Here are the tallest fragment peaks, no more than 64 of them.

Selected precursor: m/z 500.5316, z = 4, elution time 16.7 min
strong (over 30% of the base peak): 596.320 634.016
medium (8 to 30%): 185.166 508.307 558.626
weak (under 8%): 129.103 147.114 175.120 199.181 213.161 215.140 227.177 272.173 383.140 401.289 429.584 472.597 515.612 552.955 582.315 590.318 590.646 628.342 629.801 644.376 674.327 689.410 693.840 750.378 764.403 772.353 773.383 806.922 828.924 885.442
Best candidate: VLLEEERDSKRQDLLR [confident]
Mods: none | Formula: C84H147N27O29 | Theoretical neutral mass: 1998.0858 Da | Precursor mass error: +5.7 ppm | Intensity explained: 83% | Bond coverage: 10 of 15 | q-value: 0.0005 | Source protein: Small ribosomal subunit protein bS1 (rpsA, Q726F8) | Protein positions: 188-203 | Neutral mass: 1998.097 Da
Ions assigned:
y1	175.120
y3	401.289
y5	644.376
y8(2+)	508.307
y10(3+)	429.584
y11(3+)	472.597
y12(3+)	515.612
y13(3+)	558.626
y14(3+)	596.320
y15(3+)	634.016
b2	213.161
y12-17(2+)	764.403
y13-17(2+)	828.924
a2	185.166
internal-LL-28	199.181
internal-LL	227.177

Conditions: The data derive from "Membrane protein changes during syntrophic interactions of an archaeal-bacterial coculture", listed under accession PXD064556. Organisms in this study: Nitratidesulfovibrio vulgaris str. Hildenborough and Methanococcus maripaludis S2. Conditions of this sample: material: whole cells; medium: CCMA medium, anaerobic, 37 °C; time: stationary phase. Digestion was done with trypsin. These are HCD spectra acquired on Orbitrap Exploris 480.